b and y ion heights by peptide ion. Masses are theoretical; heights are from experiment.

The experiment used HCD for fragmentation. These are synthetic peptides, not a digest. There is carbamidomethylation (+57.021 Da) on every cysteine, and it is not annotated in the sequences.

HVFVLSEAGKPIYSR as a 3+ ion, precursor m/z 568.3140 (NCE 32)
175.119	0.074 [y1]
237.135	0.385 [b2]
318.179	0.116 [y5++]
382.227	0.040 [y6++]
384.203	0.070 [b3]
425.214	0.061 [y3]
446.256	0.064 [y8++]
483.271	0.130 [b4]
510.777	0.029 [y9++]
538.298	0.059 [y4]
554.293	0.126 [y10++]
596.355	0.097 [b5]
610.835	0.145 [y11++]
635.351	1.000 [y5]
660.370	0.083 [y12++]
683.388	0.055 [b6]
733.904	0.344 [y13++]
763.446	0.045 [y6]
783.438	0.096 [y14++]
812.430	0.062 [b7]
820.468	0.181 [y7]
883.467	0.078 [b8]
891.505	0.115 [y8]
940.489	0.074 [b9]
1020.547	0.035 [y9]
1107.579	0.102 [y10]
1220.663	0.058 [y11]

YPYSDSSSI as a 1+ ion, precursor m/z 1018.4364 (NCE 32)
219.134	0.063 [y2]
261.123	1.000 [b2]
306.166	0.037 [y3]
393.198	0.030 [y4]
424.187	0.295 [b3]
511.219	0.265 [b4]
595.257	0.077 [y6]
626.246	0.454 [b5]
713.278	0.160 [b6]
758.320	0.042 [y7]
800.310	0.072 [b7]
855.373	0.414 [y8]
887.342	0.080 [b8]

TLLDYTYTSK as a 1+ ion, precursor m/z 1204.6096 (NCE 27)
215.139	0.067 [b2]
335.193	0.206 [y3]
443.250	0.205 [b4]
498.256	0.753 [y4]
599.304	0.785 [y5]
606.313	0.196 [b5]
707.361	0.407 [b6]
762.367	1.000 [y6]
870.424	0.267 [b7]
877.394	0.478 [y7]
971.472	0.224 [b8]
990.478	0.489 [y8]
1058.504	0.067 [b9]

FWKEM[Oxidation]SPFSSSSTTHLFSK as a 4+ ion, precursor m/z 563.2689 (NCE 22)
147.113	0.047 [y1]
234.145	0.044 [y2]
316.182	0.045 [y5++]
334.155	0.238 [b2]
369.668	0.080 [b5++]
394.531	0.035 [y11+++]
413.184	0.249 [b6++]
417.229	0.026 [y7++]
460.745	0.051 [y8++]
461.710	0.126 [b7++]
475.905	0.812 [y13+++]
494.297	0.043 [y4]
504.261	0.153 [y9++]
504.916	0.103 [y14+++]
535.244	0.161 [b8++]
547.777	0.493 [y10++]
578.760	0.082 [b9++]
591.293	1.000 [b4]
591.293	1.000 [y11++]
622.276	0.032 [b10++]
623.954	0.028 [b16+++]
631.356	0.097 [y5]
639.640	0.841 [y17+++]
664.828	0.343 [y12++]
701.667	0.610 [y18+++]
701.988	0.783 [b18+++]
713.354	0.684 [y13++]
732.404	0.092 [y6]
738.328	0.038 [b5]
756.870	0.079 [y14++]
825.360	0.203 [b6]
830.388	0.028 [y15++]
833.452	0.030 [y7]
920.484	0.036 [y8]
1007.516	0.031 [y9]

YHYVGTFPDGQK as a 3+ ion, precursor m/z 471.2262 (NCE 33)
147.113	0.115 [y1]
272.640	0.595 [y5++]
275.171	0.030 [y2]
301.130	0.508 [b2]
332.193	0.363 [y3]
346.174	0.030 [y6++]
361.169	0.009 [b6++]
447.220	0.284 [y4]
464.193	0.370 [b3]
544.273	1.000 [y5]
563.261	0.089 [b4]
620.283	0.083 [b5]
691.341	0.059 [y6]
721.330	0.197 [b6]
792.389	0.012 [y7]
868.399	0.016 [b7]

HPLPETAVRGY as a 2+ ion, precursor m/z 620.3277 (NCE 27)
182.081	0.010 [y1]
235.119	0.564 [b2]
239.103	0.011 [y2]
348.203	0.172 [b3]
395.204	0.008 [y3]
446.730	0.383 [y8++]
494.272	0.015 [y4]
501.280	0.028 [b9++]
503.272	0.054 [y9++]
529.791	0.047 [b10++]
551.798	0.191 [y10++]
565.309	0.018 [y5]
574.298	0.006 [b5]
666.357	0.090 [y6]
746.383	0.007 [b7]
795.400	0.036 [y7]
845.452	0.010 [b8]
892.452	1.000 [y8]
1005.536	0.428 [y9]
1102.589	0.387 [y10]

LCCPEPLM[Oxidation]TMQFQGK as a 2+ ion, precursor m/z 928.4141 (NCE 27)
204.134	0.135 [y2]
274.122	0.435 [b2]
332.193	0.043 [y3]
434.153	0.475 [b3]
479.261	0.095 [y4]
598.794	0.097 [y10++]
607.320	0.086 [y5]
660.248	0.104 [b5]
711.841	0.317 [y12++]
738.360	0.046 [y6]
791.857	1.000 [y13++]
839.408	0.118 [y7]
871.872	0.145 [y14++]
986.443	0.100 [y8]
1196.580	0.837 [y10]
1325.623	0.039 [y11]
1422.676	0.923 [y12]
1582.706	0.210 [y13]

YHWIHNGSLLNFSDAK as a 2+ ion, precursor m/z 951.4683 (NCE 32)
147.113	0.095 [y1]
218.150	0.242 [y2]
301.130	1.000 [b2]
333.177	0.093 [y3]
420.209	0.145 [y4]
454.248	0.010 [y8++]
487.209	0.912 [b3]
498.228	0.037 [b8++]
554.770	0.038 [b9++]
567.277	0.128 [y5]
600.293	0.145 [b4]
611.312	0.046 [b10++]
651.826	0.214 [y12++]
668.333	0.106 [b11++]
681.320	0.177 [y6]
708.367	0.026 [y13++]
737.352	0.089 [b5]
741.867	0.032 [b12++]
785.383	0.012 [b13++]
794.404	0.115 [y7]
801.407	0.151 [y14++]
842.897	0.044 [b14++]
851.395	0.079 [b6]
869.937	0.106 [y15++]
878.416	0.022 [b15++]
907.488	0.046 [y8]
908.416	0.022 [b7]
994.520	0.045 [y9]
995.448	0.036 [b8]
1051.542	0.182 [y10]
1108.532	0.053 [b9]
1165.585	0.260 [y11]
1221.616	0.084 [b10]
1302.644	0.421 [y12]
1335.659	0.071 [b11]
1415.728	0.184 [y13]
1482.728	0.028 [b12]
1601.807	0.145 [y14]
1684.787	0.042 [b14]
1755.824	0.010 [b15]

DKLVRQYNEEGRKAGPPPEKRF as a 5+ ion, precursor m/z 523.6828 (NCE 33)
166.086	0.082 [y1]
225.645	0.014 [y3++]
244.129	0.152 [b2]
306.695	0.023 [b5++]
322.187	0.039 [y2]
338.692	0.040 [y5++]
357.213	0.085 [b3]
370.724	0.015 [b6++]
387.219	0.101 [y6++]
435.745	0.055 [y7++]
447.258	0.167 [y12+++]
450.282	0.232 [y3]
456.282	0.012 [b4]
464.256	0.013 [y8++]
490.272	0.086 [y13+++]
499.775	0.020 [y9++]
509.277	0.073 [b8++]
533.286	0.042 [y14+++]
563.301	0.034 [b14+++]
563.822	0.020 [y10++]
571.301	0.086 [y15+++]
573.799	0.096 [b9++]
579.325	0.248 [y4]
582.308	0.172 [b15+++]
614.659	0.120 [b16+++]
638.320	0.039 [b10++]
670.383	0.028 [y12++]
676.378	1.000 [y5]
720.375	0.021 [y18+++]
722.375	0.014 [b19+++]
734.905	0.030 [y13++]
773.430	0.251 [y6]
799.426	0.019 [y14++]